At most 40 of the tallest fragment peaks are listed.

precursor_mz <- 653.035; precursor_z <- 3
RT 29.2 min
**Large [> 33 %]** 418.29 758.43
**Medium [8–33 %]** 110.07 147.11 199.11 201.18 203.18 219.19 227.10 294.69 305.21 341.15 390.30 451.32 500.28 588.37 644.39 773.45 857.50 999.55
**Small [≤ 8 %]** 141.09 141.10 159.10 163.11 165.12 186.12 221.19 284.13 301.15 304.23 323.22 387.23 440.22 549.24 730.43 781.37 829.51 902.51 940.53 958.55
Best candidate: [iTRAQ8plex]-LPENVTPEGQHK[iTRAQ8plex] (99%)
Modified residues: an iTRAQ 8-plex tag on the N-terminus and an iTRAQ 8-plex tag on K12
Theoretical neutral mass: 1956.0890 Da
Explained intensity: 80%
Cleavages seen: 8 of 11
Measured neutral mass: 1956.083 Da
Order taken from the database: P2-E3, P7-E8, G9-Q10
Fragment annotation: 451.32 = y1 | 588.37 = y2 | 294.69 = y2^2 | 773.45 = y4 | 387.23 = y4^2 | 999.55 = y6 | 500.28 = y6^2 | 418.29 = b1 | 644.39 = b3 | 758.43 = b4 | 857.50 = b5 | 958.55 = b6 | 940.53 = b6-H2O | 390.30 = a1 | 730.43 = a4 | 829.51 = a5 | 199.11 = internal TP | 227.10 = internal PE | 341.15 = internal PEN | 549.24 = internal PEGQH | 110.07 = immonium H | 305.21 = cleaved tag

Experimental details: The sample is from Capra hircus. enzyme=trypsin. The measurements were made on Q Exactive HF.